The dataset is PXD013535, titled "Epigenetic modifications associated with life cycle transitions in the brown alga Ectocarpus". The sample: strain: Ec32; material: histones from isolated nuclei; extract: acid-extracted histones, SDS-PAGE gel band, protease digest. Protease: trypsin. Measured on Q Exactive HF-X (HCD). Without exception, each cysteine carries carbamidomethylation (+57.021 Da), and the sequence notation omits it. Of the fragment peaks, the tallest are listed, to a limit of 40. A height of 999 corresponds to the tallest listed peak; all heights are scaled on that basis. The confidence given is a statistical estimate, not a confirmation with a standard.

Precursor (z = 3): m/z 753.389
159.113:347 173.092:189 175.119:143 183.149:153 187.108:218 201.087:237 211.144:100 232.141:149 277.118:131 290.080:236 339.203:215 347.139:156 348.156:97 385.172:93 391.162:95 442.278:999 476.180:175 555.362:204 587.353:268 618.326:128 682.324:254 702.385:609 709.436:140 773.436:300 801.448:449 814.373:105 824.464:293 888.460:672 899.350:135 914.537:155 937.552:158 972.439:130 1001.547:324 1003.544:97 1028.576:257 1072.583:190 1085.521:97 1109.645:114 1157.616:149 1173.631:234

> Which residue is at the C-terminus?
The residue is arginine (R).

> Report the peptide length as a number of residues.
A total of 21 residues.

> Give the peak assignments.
y_1 +R 175.119, y_2 +G 232.141, y_4 +PI 442.278, y_5 +I 555.362, y_7 +AM[Oxidation] 773.436, y_8 +D 888.460, y_9 +I 1001.547, y_10 +A 1072.583, y_11 +T 1173.631, b_2 +SV 187.108, b_3 +C 347.139, b_4 +E 476.180, b_7 +PLQ 814.373, b_9 +TG 972.439, b_10 +I 1085.521, y_7-64 709.436, y_8-64 824.464, y_9-64 937.552, a_2 159.113, int. TA 173.092, int. PL-28 183.149, int. PL 211.144, int. CE 290.080, int. PLQ 339.203

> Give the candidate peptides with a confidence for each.
  SVCEPLQTGITAIDAM[Oxidation]IPIGR - almost certain
Apparently also in the isolation window: AEFENLVDGLIER/2 at m/z 752.89, with b_2 201.087, b_3 348.156, y_5 587.353, y_7 801.448, y_8 914.537, y_9 1028.576, y_10 1157.616